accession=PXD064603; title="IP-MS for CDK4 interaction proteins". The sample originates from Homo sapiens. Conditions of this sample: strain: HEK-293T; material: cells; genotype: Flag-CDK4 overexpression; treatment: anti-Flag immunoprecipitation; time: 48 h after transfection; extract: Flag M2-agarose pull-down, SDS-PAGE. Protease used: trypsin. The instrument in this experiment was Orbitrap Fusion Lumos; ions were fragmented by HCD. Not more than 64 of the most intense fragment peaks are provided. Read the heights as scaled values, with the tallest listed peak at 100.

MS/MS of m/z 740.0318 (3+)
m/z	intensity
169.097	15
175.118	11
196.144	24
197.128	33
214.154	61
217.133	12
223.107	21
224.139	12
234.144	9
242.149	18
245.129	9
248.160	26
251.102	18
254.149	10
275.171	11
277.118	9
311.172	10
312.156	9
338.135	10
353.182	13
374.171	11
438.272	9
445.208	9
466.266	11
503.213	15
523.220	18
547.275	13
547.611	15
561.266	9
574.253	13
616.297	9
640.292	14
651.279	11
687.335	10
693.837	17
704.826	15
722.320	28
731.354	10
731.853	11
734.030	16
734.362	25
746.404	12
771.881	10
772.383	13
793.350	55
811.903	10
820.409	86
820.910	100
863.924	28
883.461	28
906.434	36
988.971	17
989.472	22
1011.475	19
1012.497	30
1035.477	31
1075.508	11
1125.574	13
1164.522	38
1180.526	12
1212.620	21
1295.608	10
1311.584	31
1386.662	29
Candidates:
#1 QISYSPGVC(pam)SIEHQQEITK (0.90)
Formula: C95H152N26O33S
Matched intensity: 48%
Bonds covered: 10 of 18
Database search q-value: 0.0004
From protein: Serine/threonine-protein kinase MRCK alpha (CDC42BPA, Q5VT25)
Residues: 670-688
Neutral mass: 2217.074 Da
Order not shown by the fragments: Q1-I2, S3-Y4, G7-V8, S10-I11, Q14-I17, T18-K19
Matched peaks: 248.160 is y2; 746.404 is y6; 883.461 is y7; 1012.497 is y8; 1212.620 is y10; 1386.662 is y11; 693.837 is y11^2+; 771.881 is y13^2+; 820.409 is y14^2+; 863.924 is y15^2+; 988.971 is y17^2+; 242.149 is b2; 224.139 is b2-H2O; 311.172 is b3-H2O; 312.156 is b3-NH3; 561.266 is b5-H2O; 214.154 is a2; 734.030 is prec-H2O^3+; 734.362 is prec-NH3^3+; 254.149 is PGV internal; 338.135 is SYS internal; 772.383 is y13^2+ iso1; 820.910 is y14^2+ iso1; 989.472 is y17^2+ iso1